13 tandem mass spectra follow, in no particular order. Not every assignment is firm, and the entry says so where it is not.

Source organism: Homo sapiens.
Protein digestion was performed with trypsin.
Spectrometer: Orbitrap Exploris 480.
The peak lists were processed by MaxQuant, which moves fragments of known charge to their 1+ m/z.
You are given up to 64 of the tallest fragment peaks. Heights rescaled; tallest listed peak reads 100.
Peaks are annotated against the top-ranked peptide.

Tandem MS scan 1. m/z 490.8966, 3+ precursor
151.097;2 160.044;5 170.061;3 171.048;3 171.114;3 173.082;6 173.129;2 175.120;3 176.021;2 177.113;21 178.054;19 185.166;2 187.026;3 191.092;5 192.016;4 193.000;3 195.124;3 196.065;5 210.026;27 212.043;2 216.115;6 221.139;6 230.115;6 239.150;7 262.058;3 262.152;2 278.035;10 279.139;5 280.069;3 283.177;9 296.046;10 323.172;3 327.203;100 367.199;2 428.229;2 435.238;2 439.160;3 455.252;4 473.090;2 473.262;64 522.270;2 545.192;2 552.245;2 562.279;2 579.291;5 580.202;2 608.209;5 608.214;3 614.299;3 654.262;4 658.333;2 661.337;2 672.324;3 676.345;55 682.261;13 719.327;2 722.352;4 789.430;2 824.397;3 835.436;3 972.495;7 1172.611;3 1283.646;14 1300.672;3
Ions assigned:
175.120: y1
435.238: y3
522.270: y4
579.291: y5
676.345: y6
789.430: y7
614.299: y11++
682.261: b5
658.333: y6-H2O
216.115: a1
654.262: a5
Plausible peptides:
* [+57.0215]-WGDEHIPGSPYR - 55%
* WGDEH[+57.0215]IPGSPYR - 10%
* WGDE[+57.0215]HIPGSPYR - 5%

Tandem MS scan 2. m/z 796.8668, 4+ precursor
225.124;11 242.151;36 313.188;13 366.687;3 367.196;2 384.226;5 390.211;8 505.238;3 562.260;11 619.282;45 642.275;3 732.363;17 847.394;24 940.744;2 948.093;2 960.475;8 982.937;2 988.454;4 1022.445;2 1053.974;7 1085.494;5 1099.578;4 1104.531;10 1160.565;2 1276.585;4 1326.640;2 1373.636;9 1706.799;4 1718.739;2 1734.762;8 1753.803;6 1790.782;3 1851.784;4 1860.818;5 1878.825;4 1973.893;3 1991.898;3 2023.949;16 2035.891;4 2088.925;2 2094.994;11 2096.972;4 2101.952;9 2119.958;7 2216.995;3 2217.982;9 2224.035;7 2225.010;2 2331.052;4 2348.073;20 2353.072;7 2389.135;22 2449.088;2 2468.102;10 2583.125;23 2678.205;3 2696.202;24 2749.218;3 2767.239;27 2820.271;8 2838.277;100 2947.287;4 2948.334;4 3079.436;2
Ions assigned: -
Plausible peptides: no confident match

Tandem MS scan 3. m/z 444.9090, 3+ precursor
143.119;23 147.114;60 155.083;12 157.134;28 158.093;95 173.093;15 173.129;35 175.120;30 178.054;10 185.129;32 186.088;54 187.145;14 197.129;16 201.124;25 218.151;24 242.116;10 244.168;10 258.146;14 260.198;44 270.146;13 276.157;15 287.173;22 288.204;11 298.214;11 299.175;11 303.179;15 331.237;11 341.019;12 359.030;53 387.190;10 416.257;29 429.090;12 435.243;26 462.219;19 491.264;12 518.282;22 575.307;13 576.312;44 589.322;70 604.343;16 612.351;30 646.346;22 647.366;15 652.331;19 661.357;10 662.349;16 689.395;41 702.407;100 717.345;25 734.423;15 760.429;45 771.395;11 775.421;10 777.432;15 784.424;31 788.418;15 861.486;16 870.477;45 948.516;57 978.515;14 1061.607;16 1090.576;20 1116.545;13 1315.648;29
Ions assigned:
175.120: y1
576.312: y4
689.395: y5
760.429: y6
861.486: y7
948.516: y8
1061.607: y9
158.093: y1-NH3
173.093: a2
Plausible peptides:
* EAALSTALSEK[+57.0215]R - 55%
* EAALSTALSE[+57.0215]KR - 20%

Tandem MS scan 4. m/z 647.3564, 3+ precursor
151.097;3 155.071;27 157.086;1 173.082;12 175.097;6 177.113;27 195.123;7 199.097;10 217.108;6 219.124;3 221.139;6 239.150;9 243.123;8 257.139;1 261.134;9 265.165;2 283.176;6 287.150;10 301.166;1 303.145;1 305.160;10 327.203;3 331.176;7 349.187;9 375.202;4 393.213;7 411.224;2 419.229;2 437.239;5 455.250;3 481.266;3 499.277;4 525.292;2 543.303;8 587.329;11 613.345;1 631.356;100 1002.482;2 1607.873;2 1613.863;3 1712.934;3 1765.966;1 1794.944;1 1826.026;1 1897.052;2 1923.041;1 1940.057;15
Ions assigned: -
Plausible peptides: not identified

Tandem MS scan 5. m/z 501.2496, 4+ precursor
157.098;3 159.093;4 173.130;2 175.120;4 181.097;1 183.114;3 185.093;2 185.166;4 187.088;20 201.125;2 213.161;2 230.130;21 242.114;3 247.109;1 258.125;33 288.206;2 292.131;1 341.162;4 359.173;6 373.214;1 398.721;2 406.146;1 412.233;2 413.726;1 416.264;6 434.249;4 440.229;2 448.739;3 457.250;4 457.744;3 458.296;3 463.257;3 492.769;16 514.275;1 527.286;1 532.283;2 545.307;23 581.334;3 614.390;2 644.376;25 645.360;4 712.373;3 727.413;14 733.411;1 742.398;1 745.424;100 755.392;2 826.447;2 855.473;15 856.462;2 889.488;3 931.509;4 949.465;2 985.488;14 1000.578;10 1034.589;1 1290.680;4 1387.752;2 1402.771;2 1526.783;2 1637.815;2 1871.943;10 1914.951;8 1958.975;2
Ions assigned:
175.120: y1
514.275: y4
1034.589: y8
1526.783: y12
1914.951: y15
185.093: b2
1637.815: y13-NH3
949.465: y15-NH3++
157.098: a2
Plausible peptides:
* SPYQEFTDHLVK[+43.0058]THTR - 35%

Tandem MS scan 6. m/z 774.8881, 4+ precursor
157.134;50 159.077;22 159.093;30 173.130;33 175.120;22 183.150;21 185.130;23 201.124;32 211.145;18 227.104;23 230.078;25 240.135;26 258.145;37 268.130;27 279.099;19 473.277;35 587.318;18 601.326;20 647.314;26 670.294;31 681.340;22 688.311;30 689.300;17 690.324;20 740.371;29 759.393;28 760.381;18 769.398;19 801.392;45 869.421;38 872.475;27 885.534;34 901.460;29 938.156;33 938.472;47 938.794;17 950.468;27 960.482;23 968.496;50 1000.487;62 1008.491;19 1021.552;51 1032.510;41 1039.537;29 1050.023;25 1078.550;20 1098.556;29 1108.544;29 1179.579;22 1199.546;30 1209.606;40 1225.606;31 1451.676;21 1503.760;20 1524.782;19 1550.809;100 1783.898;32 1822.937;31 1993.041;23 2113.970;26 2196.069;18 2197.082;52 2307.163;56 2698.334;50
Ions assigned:
240.135: y4++
740.371: y6
869.421: y7
968.496: y8
1039.537: y9
1199.546: y10
2698.334: y23
950.468: y8-H2O
268.130: b2-H2O
159.077: a1
258.145: a2
Plausible peptides:
* [+57.0215]-EVLAGRPLFPHVLC[+57.0215]HNC[+57.0215]AVEFNFGQK - 25%
* E[+57.0215]VLAGRPLFPHVLC[+57.0215]HNC[+57.0215]AVEFNFGQK - 5%

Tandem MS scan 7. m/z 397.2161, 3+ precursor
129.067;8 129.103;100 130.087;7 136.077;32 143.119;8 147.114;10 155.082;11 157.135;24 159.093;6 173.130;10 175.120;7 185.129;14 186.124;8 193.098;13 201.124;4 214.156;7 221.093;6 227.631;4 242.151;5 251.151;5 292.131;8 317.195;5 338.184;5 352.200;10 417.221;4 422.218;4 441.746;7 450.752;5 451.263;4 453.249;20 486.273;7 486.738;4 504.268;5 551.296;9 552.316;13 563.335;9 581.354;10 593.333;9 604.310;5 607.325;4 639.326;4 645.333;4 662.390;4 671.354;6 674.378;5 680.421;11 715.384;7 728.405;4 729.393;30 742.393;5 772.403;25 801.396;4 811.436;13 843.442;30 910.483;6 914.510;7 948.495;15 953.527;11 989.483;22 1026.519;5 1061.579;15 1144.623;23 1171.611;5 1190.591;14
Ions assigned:
147.114: y1
504.268: y4
674.378: y6
811.436: y7
948.495: y8
1061.579: y9
129.067: b1
242.151: b2
129.103: y1-H2O
130.087: y1-NH3
214.156: a2
Plausible peptides:
* [+57.0215]-ALHHGIDLEK - 30%
* ALH[+57.0215]HGIDLEK - 10%

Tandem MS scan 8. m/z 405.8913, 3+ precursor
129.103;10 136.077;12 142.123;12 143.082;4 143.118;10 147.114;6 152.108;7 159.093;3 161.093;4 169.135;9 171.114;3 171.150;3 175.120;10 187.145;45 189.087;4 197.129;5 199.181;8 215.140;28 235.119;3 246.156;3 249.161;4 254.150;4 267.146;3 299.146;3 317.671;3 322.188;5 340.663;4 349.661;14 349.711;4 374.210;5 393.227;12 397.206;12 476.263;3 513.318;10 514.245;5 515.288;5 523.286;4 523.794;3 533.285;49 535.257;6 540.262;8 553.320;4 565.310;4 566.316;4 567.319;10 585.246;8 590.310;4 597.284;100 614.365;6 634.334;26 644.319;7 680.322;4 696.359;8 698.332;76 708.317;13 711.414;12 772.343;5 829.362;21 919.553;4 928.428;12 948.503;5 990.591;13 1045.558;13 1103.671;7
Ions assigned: -
Plausible peptides: unidentified

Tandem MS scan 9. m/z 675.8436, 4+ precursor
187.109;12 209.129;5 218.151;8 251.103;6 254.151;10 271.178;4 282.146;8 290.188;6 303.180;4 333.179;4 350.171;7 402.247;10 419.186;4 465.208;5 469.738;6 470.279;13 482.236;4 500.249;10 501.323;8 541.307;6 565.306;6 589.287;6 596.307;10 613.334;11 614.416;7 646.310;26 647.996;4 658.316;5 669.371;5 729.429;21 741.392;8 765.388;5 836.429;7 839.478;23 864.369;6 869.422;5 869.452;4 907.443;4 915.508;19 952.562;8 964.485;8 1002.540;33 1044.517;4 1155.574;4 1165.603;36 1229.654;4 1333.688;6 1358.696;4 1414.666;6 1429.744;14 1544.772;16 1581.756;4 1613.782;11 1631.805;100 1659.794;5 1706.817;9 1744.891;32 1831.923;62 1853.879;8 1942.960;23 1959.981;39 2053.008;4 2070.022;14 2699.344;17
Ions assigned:
218.151: y2
333.179: y3
1229.654: y11
1358.696: y12
1429.744: y13
1544.772: y14
1631.805: y15
1744.891: y16
1831.923: y17
1959.981: y18
1044.517: y19++
500.249: b4
613.334: b5
741.392: b6
869.452: b7
1613.782: y15-H2O
1942.960: y18-NH3
2070.022: y19-H2O
282.146: b2-NH3
482.236: b4-H2O
596.307: b5-NH3
1581.756: b14-H2O
271.178: a2
Plausible peptides:
* [+57.0215]-QISNLQQSISDAEQRGENALKDAK - 70%

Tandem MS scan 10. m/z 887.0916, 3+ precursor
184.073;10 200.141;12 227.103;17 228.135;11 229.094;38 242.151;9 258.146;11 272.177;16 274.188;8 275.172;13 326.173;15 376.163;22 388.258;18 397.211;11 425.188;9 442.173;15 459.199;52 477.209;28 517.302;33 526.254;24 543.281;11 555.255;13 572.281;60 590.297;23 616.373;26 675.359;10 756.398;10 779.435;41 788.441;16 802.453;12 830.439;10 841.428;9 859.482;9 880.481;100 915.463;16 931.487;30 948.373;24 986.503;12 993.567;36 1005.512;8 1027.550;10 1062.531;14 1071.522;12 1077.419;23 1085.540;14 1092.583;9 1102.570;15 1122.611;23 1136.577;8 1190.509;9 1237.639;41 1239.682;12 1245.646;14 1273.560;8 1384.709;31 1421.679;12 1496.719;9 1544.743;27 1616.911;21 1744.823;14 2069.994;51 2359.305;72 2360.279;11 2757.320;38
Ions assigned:
275.172: y2
388.258: y3
517.302: y4
616.373: y5
779.435: y6
880.481: y7
993.567: y8
1122.611: y9
1237.639: y10
1384.709: y11
1544.743: y12
1744.823: y14
2069.994: y17
229.094: b2
376.163: b3
477.209: b4
590.297: b5
915.463: b8
986.503: b9
258.146: y2-NH3
459.199: b4-H2O
572.281: b5-H2O
227.103: int(PE)
242.151: int(LQ)
326.173: int(PEV)
397.211: int(PEVA)
526.254: int(PEVAE)
Plausible peptides:
* [+57.0215]-GNFTLPEVAEC[+57.0215]FDEITYVELQK - 70%

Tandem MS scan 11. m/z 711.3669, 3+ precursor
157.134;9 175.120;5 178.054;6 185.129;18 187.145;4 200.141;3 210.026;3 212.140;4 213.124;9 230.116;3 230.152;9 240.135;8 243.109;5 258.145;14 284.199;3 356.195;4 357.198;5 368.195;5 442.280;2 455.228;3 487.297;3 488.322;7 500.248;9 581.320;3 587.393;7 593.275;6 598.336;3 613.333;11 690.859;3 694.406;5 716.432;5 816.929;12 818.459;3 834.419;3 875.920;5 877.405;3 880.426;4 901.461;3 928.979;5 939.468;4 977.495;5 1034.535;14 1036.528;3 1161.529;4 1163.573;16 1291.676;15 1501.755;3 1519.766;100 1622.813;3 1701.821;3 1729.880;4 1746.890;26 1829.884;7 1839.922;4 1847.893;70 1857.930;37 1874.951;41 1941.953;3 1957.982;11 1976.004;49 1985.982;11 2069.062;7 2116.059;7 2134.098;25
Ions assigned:
175.120: y1
488.322: y4
587.393: y5
716.432: y6
1034.535: y9
1163.573: y10
1291.676: y11
1519.766: y13
816.929: y14++
1746.890: y15
1874.951: y16
1976.004: y17
258.145: b2
500.248: b4
613.333: b5
1957.982: b17
1501.755: y13-H2O
1729.880: y15-NH3
1857.930: y16-NH3
928.979: y16-H2O++
240.135: b2-H2O
368.195: b3-H2O
230.152: a2
230.116: int(TQ)
243.109: int(QN)
356.195: int(QNL)
357.198: int(PMK)
Plausible peptides:
* [+57.0215]-VTQNLPMKEGC[+57.0215]TEVSLLR - 85%
Mods: carbamidomethylation on the N-terminus and carbamidomethylation on C11 | Monoisotopic mass: 2131.0766 Da

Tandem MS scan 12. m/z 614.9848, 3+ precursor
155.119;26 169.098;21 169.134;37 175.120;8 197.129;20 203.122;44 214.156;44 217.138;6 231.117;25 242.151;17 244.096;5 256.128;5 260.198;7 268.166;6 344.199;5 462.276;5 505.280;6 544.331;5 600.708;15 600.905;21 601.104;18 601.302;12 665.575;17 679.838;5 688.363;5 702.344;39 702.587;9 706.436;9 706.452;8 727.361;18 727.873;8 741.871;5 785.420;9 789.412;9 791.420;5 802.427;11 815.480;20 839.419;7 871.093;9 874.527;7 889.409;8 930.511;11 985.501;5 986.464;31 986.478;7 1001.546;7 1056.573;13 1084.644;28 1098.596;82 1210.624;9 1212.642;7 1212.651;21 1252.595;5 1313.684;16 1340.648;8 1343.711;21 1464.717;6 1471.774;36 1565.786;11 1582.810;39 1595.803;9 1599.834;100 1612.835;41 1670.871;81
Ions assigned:
175.120: y1
815.480: y7
930.511: y8
1001.546: y9
1098.596: y10
1212.642: y11
1313.684: y12
1612.835: y15
231.117: b2
344.199: b3
741.871: y14-NH3++
1595.803: y15-NH3
203.122: a2
256.128: int(PGT)
Plausible peptides:
* VMLGETNPADSK[+57.0215]PGTIR - 65%

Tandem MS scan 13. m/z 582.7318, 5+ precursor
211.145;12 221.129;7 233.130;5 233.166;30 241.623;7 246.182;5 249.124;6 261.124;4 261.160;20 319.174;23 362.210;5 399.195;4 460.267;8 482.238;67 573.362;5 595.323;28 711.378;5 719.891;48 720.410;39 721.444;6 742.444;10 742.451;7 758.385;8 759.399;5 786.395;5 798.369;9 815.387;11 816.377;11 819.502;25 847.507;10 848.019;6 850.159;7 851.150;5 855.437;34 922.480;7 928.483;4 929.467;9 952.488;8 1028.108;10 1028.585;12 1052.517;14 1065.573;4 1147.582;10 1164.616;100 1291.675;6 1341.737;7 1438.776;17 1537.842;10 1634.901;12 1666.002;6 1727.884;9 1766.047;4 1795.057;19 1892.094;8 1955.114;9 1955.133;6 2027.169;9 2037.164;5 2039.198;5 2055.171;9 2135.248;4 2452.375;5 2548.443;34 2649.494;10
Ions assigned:
319.174: y3
482.238: y4
241.623: y4++
595.323: y5
758.385: y6
855.437: y7
1065.573: y9
2548.443: y21
850.159: y21+++
2649.494: y22
261.160: b2
362.210: b3
1028.108: b17++
2135.248: b18-NH3
233.166: a2
Plausible peptides:
* IFTPLLHQIELEKPK[+57.0215]PIPYIYGSR - 10%
* IFTPLLHQIELEK[+57.0215]PKPIPYIYGSR - 10%
* IFTPLLH[+57.0215]QIELEKPKPIPYIYGSR - 10%